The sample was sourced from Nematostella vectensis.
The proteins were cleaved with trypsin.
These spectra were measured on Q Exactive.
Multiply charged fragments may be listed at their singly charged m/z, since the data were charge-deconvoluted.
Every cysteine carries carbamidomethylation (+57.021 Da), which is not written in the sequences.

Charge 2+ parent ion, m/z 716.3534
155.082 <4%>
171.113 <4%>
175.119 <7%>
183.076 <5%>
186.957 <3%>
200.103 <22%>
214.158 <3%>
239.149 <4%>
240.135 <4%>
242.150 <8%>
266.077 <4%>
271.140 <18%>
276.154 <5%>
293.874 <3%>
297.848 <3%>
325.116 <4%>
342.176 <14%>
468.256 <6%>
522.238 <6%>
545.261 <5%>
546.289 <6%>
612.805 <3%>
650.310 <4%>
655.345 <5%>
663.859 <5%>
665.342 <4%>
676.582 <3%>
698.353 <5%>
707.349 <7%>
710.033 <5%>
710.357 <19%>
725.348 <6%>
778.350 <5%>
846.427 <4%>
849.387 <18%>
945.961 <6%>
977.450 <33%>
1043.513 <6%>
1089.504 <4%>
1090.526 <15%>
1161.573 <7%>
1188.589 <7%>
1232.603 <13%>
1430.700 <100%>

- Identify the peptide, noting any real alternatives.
  AQAAIQAQQSMER, high, 99%

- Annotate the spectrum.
  977.450 (y8); 200.103 (b2); 849.387 (y7); 271.140 (b3); 1090.526 (y9); 342.176 (b4); 1232.603 (y11); 242.150 (IQ internal); 175.119 (y1); 707.349 (p-H2O^2); 1161.573 (y10); 522.238 (y4); 183.076 (b2-NH3); 778.350 (y6)

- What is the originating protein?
  HMG box domain-containing protein (NEMVEDRAFT_v1g177453, A7RG66), residues 180 to 192.

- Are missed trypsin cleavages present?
  Missed sites: 0.

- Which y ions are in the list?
  y1, y4, y6, y7, y8, y9, y10 and y11.